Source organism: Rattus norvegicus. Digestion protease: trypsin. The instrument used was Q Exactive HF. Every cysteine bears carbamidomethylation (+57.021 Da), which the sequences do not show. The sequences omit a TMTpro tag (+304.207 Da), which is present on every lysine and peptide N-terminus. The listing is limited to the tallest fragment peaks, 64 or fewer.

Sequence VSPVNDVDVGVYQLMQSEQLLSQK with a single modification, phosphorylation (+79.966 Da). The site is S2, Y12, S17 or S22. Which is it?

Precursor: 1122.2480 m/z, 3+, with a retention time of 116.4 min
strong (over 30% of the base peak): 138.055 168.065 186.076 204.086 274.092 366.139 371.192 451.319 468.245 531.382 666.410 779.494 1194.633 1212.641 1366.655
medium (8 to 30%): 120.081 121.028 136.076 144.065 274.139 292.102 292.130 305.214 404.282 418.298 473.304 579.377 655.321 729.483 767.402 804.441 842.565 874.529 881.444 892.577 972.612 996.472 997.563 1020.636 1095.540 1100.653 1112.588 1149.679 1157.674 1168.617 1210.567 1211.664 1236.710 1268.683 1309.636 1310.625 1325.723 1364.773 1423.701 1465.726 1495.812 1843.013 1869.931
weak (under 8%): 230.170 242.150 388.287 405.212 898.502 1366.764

The peptide is VS(+79.97)PVNDVDVGVYQLMQSEQLLSQK; the site is S2. S2 accounts for b8 at 1210.567, b10 at 1366.655 and b11 at 1465.726, which Y12 cannot do. With the modification on S2 there is a fit to b8 at 1210.567, b10 at 1366.655 and b11 at 1465.726; with it on S17 there is not. The site that agrees with y3 at 666.410, y4 at 779.494 and b10 at 1366.655 is S2 and not S22.

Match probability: 99%
Annotation:
  136.076 imm Y
  242.150 int QL
  292.130 int YQ
  305.214 whole tag
  371.192 int EQL
  404.282 b1
  405.212 int YQL
  451.319 y1
  473.304 b2-H3PO4
  579.377 y2
  666.410 y3
  767.402 b4
  779.494 y4
  881.444 b5
  892.577 y5
  898.502 b6-H3PO4
  996.472 b6
  997.563 b7-H3PO4
  1020.636 y6
  1095.540 b7
  1112.588 b8-H3PO4
  1149.679 y7
  1210.567 b8
  1211.664 b9-H3PO4
  1236.710 y8
  1268.683 b10-H3PO4
  1309.636 b9
  1364.773 y9
  1366.655 b10
  1465.726 b11
  1495.812 y10
  1869.931 b14